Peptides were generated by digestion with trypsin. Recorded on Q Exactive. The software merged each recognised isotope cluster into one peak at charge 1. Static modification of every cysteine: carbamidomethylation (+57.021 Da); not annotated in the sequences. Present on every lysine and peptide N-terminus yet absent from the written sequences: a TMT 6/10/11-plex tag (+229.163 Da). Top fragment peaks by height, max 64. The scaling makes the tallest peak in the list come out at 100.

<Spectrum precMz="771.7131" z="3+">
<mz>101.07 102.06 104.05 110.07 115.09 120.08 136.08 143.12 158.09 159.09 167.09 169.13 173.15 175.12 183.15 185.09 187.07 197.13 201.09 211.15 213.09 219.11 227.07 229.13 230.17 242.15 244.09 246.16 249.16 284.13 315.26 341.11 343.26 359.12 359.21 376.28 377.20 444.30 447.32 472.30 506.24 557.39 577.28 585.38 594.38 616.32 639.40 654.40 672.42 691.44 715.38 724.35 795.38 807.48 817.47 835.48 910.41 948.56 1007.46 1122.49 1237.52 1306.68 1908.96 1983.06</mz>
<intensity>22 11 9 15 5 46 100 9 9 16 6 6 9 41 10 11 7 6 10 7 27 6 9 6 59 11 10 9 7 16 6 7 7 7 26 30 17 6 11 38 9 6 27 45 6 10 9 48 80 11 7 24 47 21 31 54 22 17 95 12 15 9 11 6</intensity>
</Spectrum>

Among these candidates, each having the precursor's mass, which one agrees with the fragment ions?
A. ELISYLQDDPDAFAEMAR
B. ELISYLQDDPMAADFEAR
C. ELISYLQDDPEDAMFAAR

Candidate A. Tally of matched b and y ions: 18 for A, 13 for B and 13 for C.

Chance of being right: 99%
Annotation: 101.07 is imm(Q), 102.06 is imm(E), 104.05 is imm(M), 120.08 is imm(F), 136.08 is imm(Y), 158.09 is y1-NH3, 175.12 is y1, 185.09 is int(DP-CO), 187.07 is int(DA), 201.09 is int(AE), 213.09 is int(DP), 219.11 is int(AF), 229.13 is y2-NH3, 230.17 is tag ion, 242.15 is int(LQ), 244.09 is int(QD), 246.16 is y2, 284.13 is int(PDA), 359.12 is int(QDD), 359.21 is b1, 377.20 is y3, 444.30 is a2, 472.30 is b2, 506.24 is y4, 557.39 is a3, 577.28 is y5, 585.38 is b3, 654.40 is b4-H2O, 672.42 is b4, 724.35 is y6, 795.38 is y7, 807.48 is a5, 817.47 is b5-H2O, 835.48 is b5, 910.41 is y8, 948.56 is b6, 1007.46 is y9, 1122.49 is y10, 1237.52 is y11, 1306.68 is b9